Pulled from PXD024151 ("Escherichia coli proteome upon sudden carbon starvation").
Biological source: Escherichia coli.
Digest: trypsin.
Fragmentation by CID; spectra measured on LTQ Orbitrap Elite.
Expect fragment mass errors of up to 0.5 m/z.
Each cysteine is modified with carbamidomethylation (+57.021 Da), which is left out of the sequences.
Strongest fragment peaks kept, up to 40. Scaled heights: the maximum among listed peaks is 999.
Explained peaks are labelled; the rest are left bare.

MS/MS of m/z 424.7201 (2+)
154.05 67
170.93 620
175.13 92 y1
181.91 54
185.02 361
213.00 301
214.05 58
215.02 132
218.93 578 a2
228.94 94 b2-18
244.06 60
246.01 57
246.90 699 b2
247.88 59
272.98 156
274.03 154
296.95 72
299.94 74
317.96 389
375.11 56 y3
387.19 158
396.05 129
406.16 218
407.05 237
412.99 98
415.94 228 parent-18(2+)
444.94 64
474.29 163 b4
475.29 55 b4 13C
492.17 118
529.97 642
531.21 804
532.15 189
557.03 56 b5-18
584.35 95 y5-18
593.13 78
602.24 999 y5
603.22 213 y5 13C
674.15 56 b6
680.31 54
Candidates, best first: {"DMNITVR": "very likely"}
Calculated mass: 847.4222 Da
Precursor error: +4.1 ppm
Explained intensity: 39%
Bond coverage: 3 of 6
Protein match: Porcine attaching-effacing associated protein Paa/adherence factor AdfO (paa, Q7DBL3)
Neutral mass: 847.426 Da
Order taken from the database: D1-M2, N3-I4, T5-V6